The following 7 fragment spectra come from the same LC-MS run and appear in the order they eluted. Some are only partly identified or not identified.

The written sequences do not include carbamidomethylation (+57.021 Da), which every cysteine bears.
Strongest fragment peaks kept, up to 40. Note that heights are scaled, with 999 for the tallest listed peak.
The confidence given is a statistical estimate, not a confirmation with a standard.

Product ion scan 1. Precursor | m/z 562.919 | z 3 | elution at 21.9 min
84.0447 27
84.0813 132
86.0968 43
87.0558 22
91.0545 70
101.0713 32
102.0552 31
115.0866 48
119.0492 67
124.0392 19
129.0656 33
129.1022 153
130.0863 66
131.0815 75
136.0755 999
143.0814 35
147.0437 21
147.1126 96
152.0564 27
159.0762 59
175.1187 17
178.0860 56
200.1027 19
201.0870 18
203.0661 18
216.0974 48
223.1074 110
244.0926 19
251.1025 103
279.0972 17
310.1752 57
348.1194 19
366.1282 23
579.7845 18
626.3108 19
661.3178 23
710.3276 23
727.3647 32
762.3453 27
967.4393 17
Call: YSDYSTDK(+14.02)STNTYK (0.35) / YSDYSTD(+14.02)KSTNTYK (0.35) / none of these (0.30)
The site of the modification is ambiguous.
Peaks accounted for for the first candidate: [(147.1126, "y1"), (310.1752, "y2"), (626.3108, "y5"), (579.7845, "y10^2"), (661.3178, "y11^2"), (762.3453, "y13^2"), (251.1025, "b2"), (366.1282, "b3"), (129.1022, "y1-H2O"), (130.0863, "y1-NH3"), (348.1194, "b3-H2O"), (223.1074, "a2"), (203.0661, "int(SD)"), (216.0974, "int(TN)"), (279.0972, "int(DY)"), (84.0813, "imm(K-NH3)"), (87.0558, "imm(N)"), (136.0755, "imm(Y)")]

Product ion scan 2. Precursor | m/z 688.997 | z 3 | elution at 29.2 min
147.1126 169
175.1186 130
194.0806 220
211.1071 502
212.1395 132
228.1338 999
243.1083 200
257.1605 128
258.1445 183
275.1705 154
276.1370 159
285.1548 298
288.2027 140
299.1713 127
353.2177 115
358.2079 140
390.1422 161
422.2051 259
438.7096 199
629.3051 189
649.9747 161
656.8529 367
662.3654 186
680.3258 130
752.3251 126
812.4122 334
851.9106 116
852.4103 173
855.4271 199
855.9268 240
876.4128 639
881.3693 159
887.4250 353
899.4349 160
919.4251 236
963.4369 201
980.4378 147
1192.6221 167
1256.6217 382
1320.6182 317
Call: VQAGNMKPM(+31.99)LSPEEVM(+15.99)QK (0.25) / VQAGNM(+31.99)KPMLSPEEVM(+15.99)QK (0.15) / none of these (0.60)
The site of the modification is ambiguous.
Peaks accounted for for the first candidate: [(147.1126, "y1"), (275.1705, "y2"), (422.2051, "y3"), (876.4128, "y7"), (438.7096, "y7^2"), (963.4369, "y8"), (919.4251, "y16^2"), (228.1338, "b2"), (299.1713, "b3"), (257.1605, "y2-H2O"), (258.1445, "y2-NH3"), (358.2079, "y3-CH4SO"), (812.4122, "y7-CH4SO"), (887.4250, "y16-CH4SO^2"), (211.1071, "b2-NH3"), (243.1083, "int(AGN)")]

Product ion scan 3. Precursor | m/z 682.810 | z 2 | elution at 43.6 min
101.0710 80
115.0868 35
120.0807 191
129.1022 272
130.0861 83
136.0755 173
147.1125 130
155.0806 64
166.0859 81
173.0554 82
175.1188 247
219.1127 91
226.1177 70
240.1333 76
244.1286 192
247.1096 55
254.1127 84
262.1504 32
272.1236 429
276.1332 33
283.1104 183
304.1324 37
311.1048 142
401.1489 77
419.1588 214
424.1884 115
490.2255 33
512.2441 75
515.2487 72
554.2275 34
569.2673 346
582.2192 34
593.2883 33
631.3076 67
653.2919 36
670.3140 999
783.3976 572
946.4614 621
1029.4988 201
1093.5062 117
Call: unidentified

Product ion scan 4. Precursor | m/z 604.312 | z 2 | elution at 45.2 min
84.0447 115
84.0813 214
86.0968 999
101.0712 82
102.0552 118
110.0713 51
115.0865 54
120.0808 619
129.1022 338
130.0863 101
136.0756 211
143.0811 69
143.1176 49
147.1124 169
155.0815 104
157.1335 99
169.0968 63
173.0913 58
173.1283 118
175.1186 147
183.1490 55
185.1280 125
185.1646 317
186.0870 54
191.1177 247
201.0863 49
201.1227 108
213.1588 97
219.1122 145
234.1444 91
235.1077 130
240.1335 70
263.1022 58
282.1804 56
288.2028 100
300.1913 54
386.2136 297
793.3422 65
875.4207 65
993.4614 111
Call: AFIDLNGQNSK with an M+1 precursor (0.75) / none of these (0.25)
Peaks accounted for: [(147.1124, "y1"), (234.1444, "y2"), (875.4207, "y8"), (219.1122, "b2"), (129.1022, "y1-H2O"), (130.0863, "y1-NH3"), (191.1177, "a2"), (186.0870, "int(GQ)"), (84.0447, "imm(Q-NH3)"), (84.0813, "imm(K-NH3)"), (86.0968, "imm(L/I)"), (101.0712, "imm(Q)"), (120.0808, "imm(F)")]

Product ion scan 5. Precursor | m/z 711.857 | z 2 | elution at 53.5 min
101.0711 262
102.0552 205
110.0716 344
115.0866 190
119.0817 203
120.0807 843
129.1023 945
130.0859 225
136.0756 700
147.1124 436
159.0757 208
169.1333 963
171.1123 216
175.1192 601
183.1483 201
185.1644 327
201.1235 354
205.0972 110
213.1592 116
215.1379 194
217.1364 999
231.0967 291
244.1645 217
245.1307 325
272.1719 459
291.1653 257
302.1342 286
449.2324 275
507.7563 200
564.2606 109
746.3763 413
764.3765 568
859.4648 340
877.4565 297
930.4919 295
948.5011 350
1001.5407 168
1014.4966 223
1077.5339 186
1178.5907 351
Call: FGTDAAIDQLGGTR with an M+1 precursor (0.90)
Chemical formula: C60H96N18O22
Backbone bonds with an ion: 6 of 13
Peaks accounted for: [(175.1192, "y1"), (746.3763, "y7"), (859.4648, "y8"), (930.4919, "y9"), (1001.5407, "y10"), (205.0972, "b2"), (1014.4966, "b10-H2O"), (101.0711, "imm(Q)"), (120.0807, "imm(F)")]

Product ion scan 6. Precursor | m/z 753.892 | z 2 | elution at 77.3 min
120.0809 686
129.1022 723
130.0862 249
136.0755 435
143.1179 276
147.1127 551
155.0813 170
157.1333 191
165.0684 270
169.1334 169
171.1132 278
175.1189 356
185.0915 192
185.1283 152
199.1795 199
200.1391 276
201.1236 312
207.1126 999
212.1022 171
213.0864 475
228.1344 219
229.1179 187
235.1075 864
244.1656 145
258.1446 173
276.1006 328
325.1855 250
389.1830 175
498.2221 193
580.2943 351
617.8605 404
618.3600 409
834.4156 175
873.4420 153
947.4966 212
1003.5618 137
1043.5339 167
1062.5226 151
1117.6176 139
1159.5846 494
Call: M(+15.99)QLN(+0.98)STEIAELIK (0.20) / M(+15.99)QLNSTEIAELIK with an M+1 precursor (0.20) / none of these (0.60)
A deamidated peptide is hard to tell from a heavier isotope of the unmodified one.
Peaks accounted for for the first candidate: [(147.1127, "y1"), (1003.5618, "y9"), (276.1006, "b2"), (389.1830, "b3"), (129.1022, "y1-H2O"), (130.0862, "y1-NH3"), (212.1022, "b2-CH4SO"), (325.1855, "b3-CH4SO")]

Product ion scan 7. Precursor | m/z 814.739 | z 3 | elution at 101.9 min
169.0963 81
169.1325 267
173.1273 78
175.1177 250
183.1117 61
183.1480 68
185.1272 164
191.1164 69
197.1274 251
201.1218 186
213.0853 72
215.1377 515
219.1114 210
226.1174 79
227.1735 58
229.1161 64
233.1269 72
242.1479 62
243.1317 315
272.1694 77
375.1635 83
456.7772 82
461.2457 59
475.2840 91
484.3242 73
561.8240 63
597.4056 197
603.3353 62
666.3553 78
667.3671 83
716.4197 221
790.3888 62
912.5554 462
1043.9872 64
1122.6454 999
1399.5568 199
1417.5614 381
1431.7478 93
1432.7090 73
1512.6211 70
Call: ELLSEYEFPGDDLPVIQGSALK with a sodium ion in place of a proton (+21.982 Da) (unlocalised) (0.40) / none of these (0.60)
Peaks accounted for: [(475.2840, "y5"), (603.3353, "y6"), (716.4197, "y7"), (912.5554, "y9"), (456.7772, "y9^2"), (1431.7478, "y14"), (1043.9872, "y19^2"), (243.1317, "b2"), (1417.5614, "b12"), (201.1218, "y4-NH3^2"), (1122.6454, "y11-H2O"), (561.8240, "y11-H2O^2"), (1399.5568, "b12-H2O"), (1512.6211, "b13-H2O"), (215.1377, "a2"), (169.1325, "int(PV-CO)"), (185.1272, "int(AL)"), (197.1274, "int(PV)"), (227.1735, "int(LL)"), (229.1161, "int(DL)"), (242.1479, "int(IQ)")]

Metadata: Digested with trypsin. The measurements were made on Q Exactive.